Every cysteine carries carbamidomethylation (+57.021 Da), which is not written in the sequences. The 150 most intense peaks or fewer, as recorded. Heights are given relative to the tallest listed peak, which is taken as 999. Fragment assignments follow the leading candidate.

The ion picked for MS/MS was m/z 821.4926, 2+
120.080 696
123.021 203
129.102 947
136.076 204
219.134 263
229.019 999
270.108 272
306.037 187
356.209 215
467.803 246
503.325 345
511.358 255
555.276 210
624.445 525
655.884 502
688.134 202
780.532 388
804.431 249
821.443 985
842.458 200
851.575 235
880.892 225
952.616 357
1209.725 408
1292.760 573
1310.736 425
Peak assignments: y2+ +VT = 219.134, b5+ = 511.358, b6+ +I = 624.445, b8+ +GV = 780.532, b9+ +A = 851.575, b10+ +T = 952.616, b13+ +AAD = 1209.725, b14++ +T = 655.884, b10-H2O++ = 467.803, b11-H2O++ = 503.325, b14-H2O+ = 1292.760
Suggested sequence: KVVALIGVATAADTLVT - 99%
Formula: C74H132N18O23
Monoisotopic mass: 1640.9713 Da
Error: -0.4 ppm
Protein: Palmitoyl-protein thioesterase ABHD10, mitochondrial (ABHD10, Q9NUJ1)
Species: Homo sapiens

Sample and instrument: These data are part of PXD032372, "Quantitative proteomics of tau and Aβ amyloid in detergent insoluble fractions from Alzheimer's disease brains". Biological source: Homo sapiens. Digestion protease: Lys-N. Tandem mass spectra were obtained on Orbitrap Eclipse by means of HCD fragmentation.